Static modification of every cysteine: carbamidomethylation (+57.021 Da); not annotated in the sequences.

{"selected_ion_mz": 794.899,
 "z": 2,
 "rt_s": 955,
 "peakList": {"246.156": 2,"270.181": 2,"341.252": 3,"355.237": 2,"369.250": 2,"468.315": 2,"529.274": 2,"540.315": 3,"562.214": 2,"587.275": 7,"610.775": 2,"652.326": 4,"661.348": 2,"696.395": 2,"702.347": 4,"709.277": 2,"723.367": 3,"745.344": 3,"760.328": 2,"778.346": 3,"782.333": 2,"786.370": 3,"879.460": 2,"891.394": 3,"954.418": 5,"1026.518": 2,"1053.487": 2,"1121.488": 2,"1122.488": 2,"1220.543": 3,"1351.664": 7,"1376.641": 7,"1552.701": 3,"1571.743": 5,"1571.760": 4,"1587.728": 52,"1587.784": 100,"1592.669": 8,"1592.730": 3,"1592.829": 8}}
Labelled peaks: 1376.64 [y(12)]; 587.28 [y(5)]; 1220.54 [y(10)]; 341.25 [a(4)]; 891.39 [y(7)]; 610.78 [y(10)++]; 270.18 [b(3)]; 468.32 [b(5)]; 1122.49 [y(9) isotope]; 246.16 [y(2)]; 1121.49 [y(9)]; 369.25 [b(4)]; 760.33 [y(6)-NH3]
Likeliest peptide: IVGVVETNW[+3.9949]PDEAR, tentative, 40%

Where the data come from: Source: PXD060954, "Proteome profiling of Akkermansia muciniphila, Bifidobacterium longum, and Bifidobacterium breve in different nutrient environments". Sample species: Akkermansia muciniphila ATCC BAA-835. Cell pellets lysed in 8 M urea, reduced, FASP alkylation and trypsin digestion, C18 ZipTip desalting; nanoElute C18 (25 cm Aurora) separation on a timsTOF Pro in positive DDA-PASEF mode; spectral counting (NSAF) quantification. Proteolysis was carried out with trypsin. Tandem mass spectra were obtained on timsTOF Pro.